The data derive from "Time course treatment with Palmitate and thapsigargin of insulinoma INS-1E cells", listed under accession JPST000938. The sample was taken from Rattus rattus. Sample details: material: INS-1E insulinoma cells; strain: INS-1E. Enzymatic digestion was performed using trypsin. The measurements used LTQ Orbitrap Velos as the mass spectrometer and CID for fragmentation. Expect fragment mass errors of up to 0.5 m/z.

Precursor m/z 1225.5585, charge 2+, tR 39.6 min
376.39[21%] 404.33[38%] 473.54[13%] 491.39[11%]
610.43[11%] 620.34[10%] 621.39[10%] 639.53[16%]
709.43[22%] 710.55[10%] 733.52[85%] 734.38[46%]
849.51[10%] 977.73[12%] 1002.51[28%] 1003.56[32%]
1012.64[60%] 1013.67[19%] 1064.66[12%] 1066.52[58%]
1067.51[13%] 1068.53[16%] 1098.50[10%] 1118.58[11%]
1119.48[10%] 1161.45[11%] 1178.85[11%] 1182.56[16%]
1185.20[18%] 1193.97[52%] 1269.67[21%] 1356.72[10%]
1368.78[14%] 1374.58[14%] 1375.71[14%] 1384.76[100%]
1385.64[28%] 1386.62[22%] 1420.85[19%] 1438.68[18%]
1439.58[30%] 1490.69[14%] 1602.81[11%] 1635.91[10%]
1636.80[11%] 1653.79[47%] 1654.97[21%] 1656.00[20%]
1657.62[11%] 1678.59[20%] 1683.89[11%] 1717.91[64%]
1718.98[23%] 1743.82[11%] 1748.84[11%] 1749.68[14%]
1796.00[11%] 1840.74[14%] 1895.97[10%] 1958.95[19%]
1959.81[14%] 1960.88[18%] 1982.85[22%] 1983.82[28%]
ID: [iTRAQ8plex]-VSFASTDEQDAM[Oxidation]DGELVC[Carbamidomethyl]R [99%]
Mods: an iTRAQ 8-plex tag on the N-terminus, oxidation on M12 and carbamidomethylation on C18; Calculated mass: 2449.1044 Da; Precursor error: -0.8 ppm; Explained intensity: 50%; Order not shown by the fragments: F3-A4, S5-D7, E8-Q9, A11-M12, G14-R19
Peak assignments:
- b10+, 1384.76
- y6+, 733.52
- b13+, 1717.91
- b7+, 1012.64
- y9+, 1066.52
- y6+ isotope, 734.38
- b1+, 404.33
- b10+ isotope, 1385.64
- b13+ isotope, 1718.98
- b4+, 709.43
- a1+, 376.39
- b9+, 1269.67
- b7+ isotope, 1013.67
- y12+, 1438.68
- y9+ isotope, 1067.51
- b2-H2O+, 473.54
- a3+, 610.43
- b12+, 1602.81
- y14-H2O+, 1636.80
- b2+, 491.39
- a10+, 1356.72
- b4+ isotope, 710.55
- b3-H2O+, 620.34